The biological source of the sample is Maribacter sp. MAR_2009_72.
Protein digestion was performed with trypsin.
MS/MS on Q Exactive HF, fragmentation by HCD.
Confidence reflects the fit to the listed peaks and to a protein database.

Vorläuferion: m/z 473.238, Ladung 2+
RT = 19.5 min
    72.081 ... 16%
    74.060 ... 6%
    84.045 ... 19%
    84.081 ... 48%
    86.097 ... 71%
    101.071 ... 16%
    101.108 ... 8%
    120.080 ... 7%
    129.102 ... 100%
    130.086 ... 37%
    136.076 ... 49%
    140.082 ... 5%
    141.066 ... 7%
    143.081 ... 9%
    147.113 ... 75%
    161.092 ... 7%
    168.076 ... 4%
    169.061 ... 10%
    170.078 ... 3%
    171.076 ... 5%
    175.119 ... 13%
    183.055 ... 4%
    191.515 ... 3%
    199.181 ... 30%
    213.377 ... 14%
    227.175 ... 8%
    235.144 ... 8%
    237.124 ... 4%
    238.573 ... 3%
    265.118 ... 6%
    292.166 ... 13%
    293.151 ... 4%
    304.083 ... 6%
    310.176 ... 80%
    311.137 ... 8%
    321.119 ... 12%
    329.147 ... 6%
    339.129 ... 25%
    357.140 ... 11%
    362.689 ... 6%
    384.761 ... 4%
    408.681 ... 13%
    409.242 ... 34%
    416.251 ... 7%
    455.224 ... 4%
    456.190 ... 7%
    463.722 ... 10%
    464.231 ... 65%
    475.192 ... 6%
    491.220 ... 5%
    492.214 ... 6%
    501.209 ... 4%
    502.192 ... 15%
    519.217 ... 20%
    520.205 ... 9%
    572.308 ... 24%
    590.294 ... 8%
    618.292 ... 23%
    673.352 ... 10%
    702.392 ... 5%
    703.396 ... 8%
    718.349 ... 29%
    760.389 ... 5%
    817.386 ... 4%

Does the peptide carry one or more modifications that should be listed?
None to report.

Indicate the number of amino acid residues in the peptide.
It has 8 residues.

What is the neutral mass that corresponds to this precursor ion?
The neutral mass is 944.461 Da, from (m/z − 1.00728) × 2.

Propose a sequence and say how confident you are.
QGSTYVYK
Est. probability: 99%

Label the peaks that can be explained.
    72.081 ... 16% [immonium V]
    74.060 ... 6% [immonium T]
    84.045 ... 19% [immonium Q-NH3]
    84.081 ... 48% [immonium K-NH3]
    86.097 ... 71% [n/a]
    101.071 ... 16% [a1]
    101.108 ... 8% [immonium K]
    120.080 ... 7% [n/a]
    129.102 ... 100% [y1-H2O]
    130.086 ... 37% [y1-NH3]
    136.076 ... 49% [immonium Y]
    140.082 ... 5% [n/a]
    141.066 ... 7% [n/a]
    143.081 ... 9% [n/a]
    147.113 ... 75% [y1]
    161.092 ... 7% [n/a]
    168.076 ... 4% [b2-H2O]
    169.061 ... 10% [b2-NH3]
    170.078 ... 3% [n/a]
    171.076 ... 5% [n/a]
    175.119 ... 13% [n/a]
    183.055 ... 4% [n/a]
    191.515 ... 3% [n/a]
    199.181 ... 30% [n/a]
    213.377 ... 14% [n/a]
    227.175 ... 8% [n/a]
    235.144 ... 8% [n/a]
    237.124 ... 4% [internal TY-CO]
    238.573 ... 3% [n/a]
    265.118 ... 6% [internal TY]
    292.166 ... 13% [y2-H2O]
    293.151 ... 4% [y2-NH3]
    304.083 ... 6% [n/a]
    310.176 ... 80% [y2]
    311.137 ... 8% [n/a]
    321.119 ... 12% [n/a]
    329.147 ... 6% [n/a]
    339.129 ... 25% [n/a]
    357.140 ... 11% [b4-NH3]
    362.689 ... 6% [n/a]
    384.761 ... 4% [n/a]
    408.681 ... 13% [n/a]
    409.242 ... 34% [y3]
    416.251 ... 7% [n/a]
    455.224 ... 4% [n/a]
    456.190 ... 7% [n/a]
    463.722 ... 10% [n/a]
    464.231 ... 65% [p-H2O++]
    475.192 ... 6% [n/a]
    491.220 ... 5% [n/a]
    492.214 ... 6% [n/a]
    501.209 ... 4% [n/a]
    502.192 ... 15% [n/a]
    519.217 ... 20% [b5-H2O]
    520.205 ... 9% [b5-NH3]
    572.308 ... 24% [y4]
    590.294 ... 8% [n/a]
    618.292 ... 23% [b6-H2O]
    673.352 ... 10% [y5]
    702.392 ... 5% [n/a]
    703.396 ... 8% [n/a]
    718.349 ... 29% [n/a]
    760.389 ... 5% [y6]
    817.386 ... 4% [n/a]

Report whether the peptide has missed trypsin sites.
None present.